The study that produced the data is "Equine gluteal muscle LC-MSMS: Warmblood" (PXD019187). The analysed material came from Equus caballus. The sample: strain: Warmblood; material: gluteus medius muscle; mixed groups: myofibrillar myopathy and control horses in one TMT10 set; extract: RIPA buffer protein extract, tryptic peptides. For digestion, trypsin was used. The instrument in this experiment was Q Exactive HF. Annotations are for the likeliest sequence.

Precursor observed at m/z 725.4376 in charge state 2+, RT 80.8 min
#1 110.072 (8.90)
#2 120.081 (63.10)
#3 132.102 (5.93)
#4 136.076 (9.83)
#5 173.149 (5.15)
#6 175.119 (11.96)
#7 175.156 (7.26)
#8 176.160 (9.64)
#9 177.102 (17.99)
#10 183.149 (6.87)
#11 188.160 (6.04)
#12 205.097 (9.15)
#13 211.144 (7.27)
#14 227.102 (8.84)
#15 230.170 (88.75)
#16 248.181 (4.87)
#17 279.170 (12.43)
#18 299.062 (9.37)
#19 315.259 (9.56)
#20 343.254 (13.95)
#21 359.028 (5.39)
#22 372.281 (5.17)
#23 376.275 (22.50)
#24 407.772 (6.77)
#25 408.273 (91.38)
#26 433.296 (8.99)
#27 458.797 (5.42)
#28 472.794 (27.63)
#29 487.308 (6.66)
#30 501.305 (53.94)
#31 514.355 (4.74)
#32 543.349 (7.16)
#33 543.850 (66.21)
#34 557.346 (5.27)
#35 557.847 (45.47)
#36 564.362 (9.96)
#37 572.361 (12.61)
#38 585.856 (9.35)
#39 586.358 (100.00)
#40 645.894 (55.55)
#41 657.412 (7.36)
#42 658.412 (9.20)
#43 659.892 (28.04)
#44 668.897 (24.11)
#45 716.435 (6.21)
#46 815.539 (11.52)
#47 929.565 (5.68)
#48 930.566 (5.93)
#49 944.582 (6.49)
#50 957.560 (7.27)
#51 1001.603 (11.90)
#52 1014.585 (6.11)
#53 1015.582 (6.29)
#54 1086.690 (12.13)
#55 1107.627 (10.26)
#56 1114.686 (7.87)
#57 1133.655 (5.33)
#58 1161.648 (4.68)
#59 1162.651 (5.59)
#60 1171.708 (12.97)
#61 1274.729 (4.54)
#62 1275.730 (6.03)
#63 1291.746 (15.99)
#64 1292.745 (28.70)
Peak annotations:
132.102 y(1)+
279.170 y(2)+
1107.627 y(8)+
343.254 b(1)+
815.539 b(3)+
944.582 b(4)+
472.794 b(4)++
1001.603 b(5)+
501.305 b(5)++
1114.686 b(6)+
557.847 b(6)++
1171.708 b(7)+
586.358 b(7)++
659.892 b(8)++
315.259 a(1)+
1086.690 a(6)+
716.435 parent-H2O++
120.081 imm(F)
230.170 cleaved tag
Ranked matches: {"(tmt)-LK(tmt)DEGLGFL": "99%"}
PTMs: a TMT 6/10/11-plex tag on the N-terminus and a TMT 6/10/11-plex tag on K2
Elemental formula: C62[13C]8H114N12[15N]2O18
Theoretical neutral mass: 1448.8645 Da
Backbone bonds with an ion: 7 of 8
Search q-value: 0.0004
Neutral mass: 1448.861 Da
Stretches of unproven order: K2-D3